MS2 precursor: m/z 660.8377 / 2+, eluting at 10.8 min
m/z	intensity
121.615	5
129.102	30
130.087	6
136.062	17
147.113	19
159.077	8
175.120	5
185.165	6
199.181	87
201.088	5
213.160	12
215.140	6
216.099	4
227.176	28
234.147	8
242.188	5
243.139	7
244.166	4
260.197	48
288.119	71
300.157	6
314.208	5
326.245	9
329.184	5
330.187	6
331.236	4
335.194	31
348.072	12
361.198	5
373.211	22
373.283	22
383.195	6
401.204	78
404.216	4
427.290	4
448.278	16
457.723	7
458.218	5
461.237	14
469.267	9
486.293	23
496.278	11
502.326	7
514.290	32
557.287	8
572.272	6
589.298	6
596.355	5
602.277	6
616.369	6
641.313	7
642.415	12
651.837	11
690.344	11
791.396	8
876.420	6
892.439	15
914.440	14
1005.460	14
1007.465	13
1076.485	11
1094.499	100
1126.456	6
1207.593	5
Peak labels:
- 404.216: y4
- 461.237: y5
- 589.298: y6
- 690.344: y7
- 791.396: y8
- 892.439: y9
- 1007.465: y10
- 1094.499: y11
- 1207.593: y12
- 227.176: b2
- 314.208: b3
- 201.088: y2-H2O
- 329.184: y3-H2O
- 572.272: y6-NH3
- 1076.485: y11-H2O
- 199.181: a2
- 651.837: precursor-H2O++
Best candidate: LISDTTTQGGKEA - 99%
Mods: none
Formula: C54H93N15O23
Mass error: +3.0 ppm
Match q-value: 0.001
Protein match: Small ribosomal subunit protein uS4 (rps4, Q6LXN0)
Position in protein: 58-70
Precursor neutral mass: 1319.661 Da
Cleavage: one end was not made by the enzyme
Order taken from the database: G10-A13

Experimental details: Species listed for the study: Nitratidesulfovibrio vulgaris str. Hildenborough and Methanococcus maripaludis S2. The sample: treatment: monoculture; material: whole cells; medium: CCMA medium, anaerobic, 37 °C; time: stationary phase. Protein cleavage by trypsin. Acquired on Orbitrap Exploris 480 with HCD.